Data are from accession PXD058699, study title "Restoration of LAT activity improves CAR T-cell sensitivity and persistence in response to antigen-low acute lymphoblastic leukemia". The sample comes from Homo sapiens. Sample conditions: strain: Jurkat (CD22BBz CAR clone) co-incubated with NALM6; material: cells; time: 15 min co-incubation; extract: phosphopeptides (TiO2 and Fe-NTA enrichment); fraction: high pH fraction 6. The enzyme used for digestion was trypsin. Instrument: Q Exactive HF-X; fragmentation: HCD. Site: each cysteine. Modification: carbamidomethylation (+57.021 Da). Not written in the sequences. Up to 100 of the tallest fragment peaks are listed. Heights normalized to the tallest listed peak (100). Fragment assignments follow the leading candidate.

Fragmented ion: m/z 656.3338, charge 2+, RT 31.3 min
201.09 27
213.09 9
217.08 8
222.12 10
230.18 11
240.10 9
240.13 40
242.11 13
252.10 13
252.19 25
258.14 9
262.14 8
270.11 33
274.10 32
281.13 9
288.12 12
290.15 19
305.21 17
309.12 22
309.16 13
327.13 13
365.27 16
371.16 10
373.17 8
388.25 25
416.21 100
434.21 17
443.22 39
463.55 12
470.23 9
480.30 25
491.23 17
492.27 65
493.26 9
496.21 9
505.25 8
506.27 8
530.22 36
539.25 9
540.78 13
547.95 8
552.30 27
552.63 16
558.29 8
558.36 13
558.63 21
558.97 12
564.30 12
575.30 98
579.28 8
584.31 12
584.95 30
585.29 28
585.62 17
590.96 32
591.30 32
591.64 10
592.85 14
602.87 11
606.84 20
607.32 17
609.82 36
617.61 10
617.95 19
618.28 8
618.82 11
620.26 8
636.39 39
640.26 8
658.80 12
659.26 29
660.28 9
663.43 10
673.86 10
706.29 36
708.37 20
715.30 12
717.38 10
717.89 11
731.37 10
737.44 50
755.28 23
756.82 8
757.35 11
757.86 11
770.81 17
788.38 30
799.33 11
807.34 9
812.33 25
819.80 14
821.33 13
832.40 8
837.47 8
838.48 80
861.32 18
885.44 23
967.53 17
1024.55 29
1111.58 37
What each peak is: 252.19: y2 +TK(+4), 365.27: y3 +I, 480.30: y4 +D, 636.39: y6 +GV, 737.44: y7 +T, 838.48: y8 +T, 967.53: y9 +E, 1024.55: y10 +G, 1111.58: y11 +S, 201.09: b2 +EA, 288.12: b3 +S, 270.11: b3-H2O, 327.13: b4-H2O, 715.30: b8-H2O, 240.13: int. TGV-H2O, 258.14: int. TGV, 274.10: int. SGE, 373.17: int. TGVD
Suggested sequence: EASGETTGVDITK(+4)
Estimated confidence: 0.99
Modified residues: a SILAC label on K13
Chemical formula: C53H86[2H]4N14O24
Calculated monoisotopic mass: 1310.6503 Da
Error: +2.1 ppm
Species: Homo sapiens
Order taken from the database: E1-A2, G8-V9, T12-K13